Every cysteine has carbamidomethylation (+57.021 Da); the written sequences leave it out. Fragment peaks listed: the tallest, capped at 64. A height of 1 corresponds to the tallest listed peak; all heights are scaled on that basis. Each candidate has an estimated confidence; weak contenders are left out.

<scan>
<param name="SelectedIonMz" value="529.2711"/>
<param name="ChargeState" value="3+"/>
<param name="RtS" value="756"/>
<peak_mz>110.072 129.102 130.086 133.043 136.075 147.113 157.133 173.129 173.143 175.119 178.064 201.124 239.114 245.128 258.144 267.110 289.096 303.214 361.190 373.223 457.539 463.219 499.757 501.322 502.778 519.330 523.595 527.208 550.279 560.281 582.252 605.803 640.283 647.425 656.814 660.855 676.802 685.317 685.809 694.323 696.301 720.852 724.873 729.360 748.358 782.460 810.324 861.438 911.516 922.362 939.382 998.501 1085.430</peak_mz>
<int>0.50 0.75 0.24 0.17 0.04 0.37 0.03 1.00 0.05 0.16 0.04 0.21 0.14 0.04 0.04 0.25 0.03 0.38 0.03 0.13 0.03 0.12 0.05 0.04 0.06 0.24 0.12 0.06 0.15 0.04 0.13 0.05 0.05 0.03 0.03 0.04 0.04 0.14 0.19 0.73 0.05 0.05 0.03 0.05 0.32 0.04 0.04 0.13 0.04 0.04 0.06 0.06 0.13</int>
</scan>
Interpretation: HESLDNNEKPFKK
Confidence in the match: very high
Chemical formula: C69H108N20O23 | Monoisotopic mass: 1584.7896 Da | Precursor mass error: +1.2 ppm | Explained intensity: 40% | Bond coverage: 7 of 12 | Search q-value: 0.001 | Protein: Uncharacterized protein (NEZAVI_LOCUS11107, A0A9P0HGU5) | Taxon: Nezara viridula | Measured neutral mass: 1584.791 Da | Stretches of unproven order: S3-D5, N7-E8, P10-K12
Fragment matches: imm(H) = 110.072, y1-18 = 129.102, y1-17 = 130.086, y1 = 147.113, a2 = 239.114, b2 = 267.110, internal-KPF = 373.223, y4-18 = 501.322, y8^2+ = 502.778, y4 = 519.330, parent-17^3+ = 523.595, b5 = 582.252, y5 = 647.425, b6 = 696.301, y12^2+ = 724.873, b8-17 = 922.362, b8 = 939.382

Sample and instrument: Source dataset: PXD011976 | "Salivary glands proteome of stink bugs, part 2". organism=Nezara viridula. Experimental condition: material: salivary glands; sex and stage: mature female; extract: soluble protein extract, trypsin digest. The digesting enzyme was trypsin. The instrument was Q Exactive Plus.